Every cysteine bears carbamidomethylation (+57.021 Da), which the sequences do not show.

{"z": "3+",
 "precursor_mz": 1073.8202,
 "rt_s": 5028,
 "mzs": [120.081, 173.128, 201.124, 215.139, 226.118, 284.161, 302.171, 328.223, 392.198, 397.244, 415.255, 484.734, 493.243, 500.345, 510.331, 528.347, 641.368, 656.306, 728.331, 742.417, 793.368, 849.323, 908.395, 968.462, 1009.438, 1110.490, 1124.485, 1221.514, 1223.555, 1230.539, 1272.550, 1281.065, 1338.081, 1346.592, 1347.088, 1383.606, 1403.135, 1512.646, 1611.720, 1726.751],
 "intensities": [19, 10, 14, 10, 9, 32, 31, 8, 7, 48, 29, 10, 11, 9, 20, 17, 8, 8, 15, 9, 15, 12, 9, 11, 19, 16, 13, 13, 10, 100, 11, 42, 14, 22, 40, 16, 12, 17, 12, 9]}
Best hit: SLTLLMTPDTEGSFDVECLTTDHYTGGMK, probability 99%
Cleavages seen: 18 of 28
Protein: Ceruloplasmin (Cp, P13635)
Precursor neutral mass: 3218.439 Da
Residues the ladder does not order: S1-L2, P8-D9, T10-F14, C18-L19, G26-K29
Peak assignments:
y22 2+	1230.539
b4-H2O	397.244
y23 2+	1281.065
b3-H2O	284.161
b3	302.171
b4	415.255
b5-H2O	510.331
immonium F	120.081
y9	1009.438
y13	1512.646
b5	528.347
y10	1110.490
y12	1383.606
y7	793.368
b2	201.124
y22-H2O 2+	1221.514
y20 2+	1124.485
y14	1611.720
y5	493.243
y23-NH3 2+	1272.550
a2	173.128
int(LT)	215.139
a5	500.345
b7-H2O	742.417
y8	908.395
y15	1726.751
b6-H2O	641.368
int(LTL)	328.223
y6	656.306
y4	392.198

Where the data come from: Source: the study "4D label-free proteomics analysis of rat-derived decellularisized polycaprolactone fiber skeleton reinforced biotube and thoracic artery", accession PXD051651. Taxonomy: Rattus norvegicus. Conditions of this sample: material: decellularized polycaprolactone fiber reinforced biotube. Protease used: trypsin. Which instrument and fragmentation? Orbitrap Fusion and HCD.